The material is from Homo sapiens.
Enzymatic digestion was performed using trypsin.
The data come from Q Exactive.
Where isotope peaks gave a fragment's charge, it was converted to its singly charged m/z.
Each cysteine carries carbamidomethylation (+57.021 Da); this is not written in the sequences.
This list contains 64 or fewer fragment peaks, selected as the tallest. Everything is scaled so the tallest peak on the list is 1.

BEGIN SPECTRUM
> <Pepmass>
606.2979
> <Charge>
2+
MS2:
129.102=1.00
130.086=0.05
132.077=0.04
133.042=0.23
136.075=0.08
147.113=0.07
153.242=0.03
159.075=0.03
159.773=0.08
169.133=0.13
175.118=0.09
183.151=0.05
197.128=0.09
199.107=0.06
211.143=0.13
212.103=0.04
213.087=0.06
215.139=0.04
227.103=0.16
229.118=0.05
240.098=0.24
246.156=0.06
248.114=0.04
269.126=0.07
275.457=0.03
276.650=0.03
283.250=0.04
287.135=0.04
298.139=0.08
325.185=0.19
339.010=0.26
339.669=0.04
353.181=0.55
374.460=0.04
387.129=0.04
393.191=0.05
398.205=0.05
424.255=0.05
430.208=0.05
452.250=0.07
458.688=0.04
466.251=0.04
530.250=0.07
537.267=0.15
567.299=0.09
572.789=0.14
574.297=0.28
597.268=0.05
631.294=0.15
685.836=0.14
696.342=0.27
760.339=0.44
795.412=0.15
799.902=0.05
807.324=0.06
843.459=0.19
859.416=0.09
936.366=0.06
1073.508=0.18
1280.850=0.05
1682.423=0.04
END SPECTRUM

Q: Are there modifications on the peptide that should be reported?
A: Yes, it carries cyclisation to pyroglutamate on the N-terminus and oxidation on M8.

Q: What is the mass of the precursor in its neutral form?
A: Subtract 1.00728 from the m/z and multiply the result by 2: 1210.581 Da.

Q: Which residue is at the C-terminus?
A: Arginine, i.e. R.

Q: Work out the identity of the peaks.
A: {"y1": 175.12, "y2": 246.16, "y3": 393.19, "y4": 530.25, "y5": 631.29, "y6": 760.34, "y7^2": 430.21, "b2": 240.10, "b3": 353.18, "b4": 452.25, "y4-64": 466.25, "y5-64": 567.30, "y6-64": 696.34, "y7-64": 795.41, "y7-64^2": 398.21, "a2": 212.10, "a3": 325.19, "a4": 424.26, "precursor-64^2": 574.30}

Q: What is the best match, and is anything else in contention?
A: (-17.03)-QQLVETHM(+15.99)AR 99%

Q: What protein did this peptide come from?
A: Amyloid-beta precursor protein (APP, P05067), residues 451 to 460.